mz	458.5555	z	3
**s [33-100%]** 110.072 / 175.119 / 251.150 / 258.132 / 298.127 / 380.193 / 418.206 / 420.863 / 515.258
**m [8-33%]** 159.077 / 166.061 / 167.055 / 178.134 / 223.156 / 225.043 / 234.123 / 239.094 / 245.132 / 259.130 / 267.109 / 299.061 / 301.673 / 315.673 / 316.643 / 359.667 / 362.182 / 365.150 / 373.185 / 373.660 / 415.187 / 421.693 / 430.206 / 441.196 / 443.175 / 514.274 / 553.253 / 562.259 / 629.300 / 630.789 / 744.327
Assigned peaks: {"imm H": 110.072, "y1": 175.119, "a2": 223.156, "b2": 251.150, "y5^2": 258.132, "internal HE": 267.109, "b5^2": 315.673, "b3-H2O": 362.182, "b6^2": 373.185, "b3": 380.193, "y4": 418.206, "y11^3": 420.863, "b7-NH3^2": 421.693, "b7^2": 430.206, "y8^2": 441.196, "y5": 515.258, "y10-H2O^2": 553.253, "y10^2": 562.259, "y6": 629.300, "y11^2": 630.789, "y7": 744.327}
Ranked matches: {"LHELHDNPGAN(+0.98)R": "very strong, 98%"}
Elemental formula: C57H88N20O20 | Calculated mass: 1372.6484 Da | Precursor error: -2.7 ppm | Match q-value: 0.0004 | Protein's organism: Paracoccus denitrificans | Observed mass: 1372.645 Da

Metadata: The material is from Paracoccus denitrificans SD1. The study asks which enzymes let Paracoccus denitrificans grow on the PET monomer ethylene glycol. Label-free whole-cell proteomics compared cells grown on ethylene glycol with cells grown on glyoxylate, and also profiled laboratory-evolved strains grown on ethylene glycol. The sample: material: cells. Protein digestion was performed with trypsin. The instrument was Orbitrap Exploris 480, and the fragmentation method was HCD.